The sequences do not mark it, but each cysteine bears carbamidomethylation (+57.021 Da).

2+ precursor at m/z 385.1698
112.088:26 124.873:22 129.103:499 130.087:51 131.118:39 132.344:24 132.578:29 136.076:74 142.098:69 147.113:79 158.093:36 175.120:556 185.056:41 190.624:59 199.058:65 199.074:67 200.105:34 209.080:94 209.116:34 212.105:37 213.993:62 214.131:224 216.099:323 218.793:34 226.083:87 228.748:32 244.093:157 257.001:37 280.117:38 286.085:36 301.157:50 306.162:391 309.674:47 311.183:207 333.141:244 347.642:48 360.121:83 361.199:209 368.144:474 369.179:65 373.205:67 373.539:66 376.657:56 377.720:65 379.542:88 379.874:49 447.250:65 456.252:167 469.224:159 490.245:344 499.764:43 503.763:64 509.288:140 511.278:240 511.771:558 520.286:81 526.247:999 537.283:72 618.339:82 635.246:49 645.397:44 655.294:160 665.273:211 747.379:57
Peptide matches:
- NEGYMR: 98%
PTMs: none | Monoisotopic mass: 768.3225 Da | Precursor error: +3.3 ppm | Intensity explained: 35% | Precursor neutral mass: 768.325 Da | Stretches of unproven order: none
Explained peaks:
112.088 26 immonium R-NH3
124.873 22 ?
129.103 499 ?
130.087 51 ?
131.118 39 ?
132.344 24 ?
132.578 29 ?
136.076 74 immonium Y
142.098 69 ?
147.113 79 ?
158.093 36 y1-NH3
175.120 556 y1
185.056 41 ?
190.624 59 ?
199.058 65 ?
199.074 67 ?
200.105 34 ?
209.080 94 ?
209.116 34 ?
212.105 37 ?
213.993 62 ?
214.131 224 ?
216.099 323 a2
218.793 34 ?
226.083 87 b2-H2O
228.748 32 ?
244.093 157 b2
257.001 37 ?
280.117 38 ?
286.085 36 ?
301.157 50 ?
306.162 391 y2
309.674 47 ?
311.183 207 ?
333.141 244 ?
347.642 48 ?
360.121 83 ?
361.199 209 ?
368.144 474 ?
369.179 65 ?
373.205 67 ?
373.539 66 ?
376.657 56 precursor-NH3^2+
377.720 65 ?
379.542 88 ?
379.874 49 ?
447.250 65 ?
456.252 167 ?
469.224 159 y3
490.245 344 ?
499.764 43 ?
503.763 64 ?
509.288 140 ?
511.278 240 ?
511.771 558 ?
520.286 81 ?
526.247 999 y4
537.283 72 ?
618.339 82 ?
635.246 49 ?
645.397 44 ?
655.294 160 y5
665.273 211 ?
747.379 57 ?

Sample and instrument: Sample organism: Homo sapiens. Proteins were subjected to digestion with trypsin. Fragmentation mode: HCD.